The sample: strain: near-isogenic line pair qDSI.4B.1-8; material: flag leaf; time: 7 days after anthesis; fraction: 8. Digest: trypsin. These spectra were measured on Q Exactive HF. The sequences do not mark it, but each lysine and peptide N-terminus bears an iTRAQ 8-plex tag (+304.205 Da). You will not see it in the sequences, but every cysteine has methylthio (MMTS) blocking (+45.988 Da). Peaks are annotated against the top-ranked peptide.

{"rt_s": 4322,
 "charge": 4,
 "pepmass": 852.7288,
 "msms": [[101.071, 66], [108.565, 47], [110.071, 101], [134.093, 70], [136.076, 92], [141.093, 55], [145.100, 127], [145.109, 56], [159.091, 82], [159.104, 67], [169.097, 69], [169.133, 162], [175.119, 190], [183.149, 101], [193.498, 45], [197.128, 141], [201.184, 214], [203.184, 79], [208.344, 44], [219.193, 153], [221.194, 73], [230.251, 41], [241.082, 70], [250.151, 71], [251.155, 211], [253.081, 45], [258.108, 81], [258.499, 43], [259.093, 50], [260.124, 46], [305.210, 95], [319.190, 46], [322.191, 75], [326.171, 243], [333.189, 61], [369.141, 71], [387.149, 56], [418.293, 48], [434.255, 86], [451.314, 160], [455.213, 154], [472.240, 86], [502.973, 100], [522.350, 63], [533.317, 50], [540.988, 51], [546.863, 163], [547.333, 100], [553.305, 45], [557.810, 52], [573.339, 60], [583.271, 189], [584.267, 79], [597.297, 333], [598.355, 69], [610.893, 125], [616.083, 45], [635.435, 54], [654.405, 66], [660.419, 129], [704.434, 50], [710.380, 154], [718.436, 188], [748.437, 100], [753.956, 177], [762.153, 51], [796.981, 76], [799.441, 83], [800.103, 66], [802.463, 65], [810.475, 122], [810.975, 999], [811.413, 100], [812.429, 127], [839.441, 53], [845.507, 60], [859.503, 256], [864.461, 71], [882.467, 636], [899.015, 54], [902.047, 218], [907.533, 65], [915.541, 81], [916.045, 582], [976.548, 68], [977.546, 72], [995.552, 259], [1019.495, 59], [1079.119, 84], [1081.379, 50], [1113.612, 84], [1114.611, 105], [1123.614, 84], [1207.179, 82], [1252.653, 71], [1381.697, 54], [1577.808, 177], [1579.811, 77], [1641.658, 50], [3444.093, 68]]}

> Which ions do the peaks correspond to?
y1 = 175.119, y3 = 333.189, y5 = 597.297, y6 = 710.380, y8 = 882.467, y9 = 995.552, y10 = 1123.614, y11 = 1252.653, y12 = 1381.697, y14 = 1577.808, b1 = 434.255, b2 = 547.333, b3 = 660.419, b4²⁺ = 546.863, b5²⁺ = 610.893, b6²⁺ = 654.405, b7²⁺ = 718.436, b8²⁺ = 753.956, b9²⁺ = 810.975, b10²⁺ = 859.503, b11²⁺ = 916.045, b16²⁺ = 1207.179, y8-H2O = 864.461, y9-H2O = 977.546, y10-H2O²⁺ = 553.305, b9-NH3²⁺ = 802.463, b11-NH3²⁺ = 907.533, PV-CO internal = 169.133, PV internal = 197.128, EE-H2O internal = 241.082, EQ internal = 258.108, EE internal = 259.093, TGT internal = 260.124, PVE internal = 326.171, EEQ-H2O internal = 369.141, EEQ internal = 387.149, PVEE internal = 455.213, PVEEQ internal = 583.271, immonium Q = 101.071, immonium Y = 136.076, cleaved tag = 305.210

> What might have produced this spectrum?
1) ELLKQSQANPLPVEEQIATIYTGTR	0.99

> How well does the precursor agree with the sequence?
Taking 852.7303 as the calculated m/z, the error equals -1.8 ppm.